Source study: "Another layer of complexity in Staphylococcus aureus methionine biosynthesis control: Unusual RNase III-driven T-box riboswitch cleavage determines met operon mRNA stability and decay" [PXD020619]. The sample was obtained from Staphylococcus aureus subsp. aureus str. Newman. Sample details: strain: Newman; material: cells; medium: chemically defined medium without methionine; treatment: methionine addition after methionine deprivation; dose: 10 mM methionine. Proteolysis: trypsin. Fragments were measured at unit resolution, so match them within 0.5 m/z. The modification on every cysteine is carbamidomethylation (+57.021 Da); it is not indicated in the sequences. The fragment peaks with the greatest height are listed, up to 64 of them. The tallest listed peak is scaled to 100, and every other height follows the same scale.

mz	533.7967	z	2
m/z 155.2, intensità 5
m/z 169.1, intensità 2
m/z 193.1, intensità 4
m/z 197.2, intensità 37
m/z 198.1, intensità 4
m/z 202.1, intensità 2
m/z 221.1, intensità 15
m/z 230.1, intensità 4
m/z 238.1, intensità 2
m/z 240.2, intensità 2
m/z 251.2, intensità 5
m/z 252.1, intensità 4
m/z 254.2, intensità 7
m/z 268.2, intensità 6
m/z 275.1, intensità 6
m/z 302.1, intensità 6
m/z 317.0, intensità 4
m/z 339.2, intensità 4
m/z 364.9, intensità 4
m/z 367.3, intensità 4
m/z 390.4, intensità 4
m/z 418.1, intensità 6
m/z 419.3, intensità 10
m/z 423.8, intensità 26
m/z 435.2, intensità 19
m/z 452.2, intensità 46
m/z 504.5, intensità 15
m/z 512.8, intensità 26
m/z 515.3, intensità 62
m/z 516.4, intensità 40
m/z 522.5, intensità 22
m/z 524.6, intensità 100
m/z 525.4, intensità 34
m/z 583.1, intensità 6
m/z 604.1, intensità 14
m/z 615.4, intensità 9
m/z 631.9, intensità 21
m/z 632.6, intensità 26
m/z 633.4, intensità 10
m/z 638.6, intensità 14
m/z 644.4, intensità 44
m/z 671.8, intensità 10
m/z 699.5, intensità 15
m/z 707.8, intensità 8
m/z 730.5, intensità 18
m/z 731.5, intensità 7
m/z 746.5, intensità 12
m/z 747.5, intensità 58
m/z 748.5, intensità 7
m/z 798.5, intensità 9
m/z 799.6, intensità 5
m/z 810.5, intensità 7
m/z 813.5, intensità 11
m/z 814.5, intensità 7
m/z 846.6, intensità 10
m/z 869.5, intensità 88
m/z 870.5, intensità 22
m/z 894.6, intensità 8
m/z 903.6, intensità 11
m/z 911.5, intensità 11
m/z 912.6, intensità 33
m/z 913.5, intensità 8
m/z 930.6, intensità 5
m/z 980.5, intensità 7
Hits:
  YGVDQNK[Label:13C(6)15N(2)]VK[Label:13C(6)15N(2)]	very high
Precursor error: -0.1 ppm; Explained intensity: 44%; Bonds covered: 8 of 8; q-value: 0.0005; Protein match: Type II NADH:quinone oxidoreductase (SAV0941, Q99VE0); Location: 188-196; Organism: Staphylococcus aureus; Order taken from the database: none
Annotation: 155.2 -> y1, 193.1 -> a2, 221.1 -> b2, 254.2 -> y2, 390.4 -> y3, 423.8 -> y7 2+, 435.2 -> b4, 452.2 -> y8 2+, 504.5 -> y4, 524.6 -> precursor-H2O 2+, 615.4 -> y5-NH3, 632.6 -> y5, 633.4 -> y5 M+1, 730.5 -> y6-NH3, 731.5 -> y6-NH3 M+1, 747.5 -> y6, 748.5 -> y6 M+1, 813.5 -> b7, 814.5 -> b7 M+1, 846.6 -> y7, 894.6 -> b8-H2O, 903.6 -> y8, 912.6 -> b8, 913.5 -> b8 M+1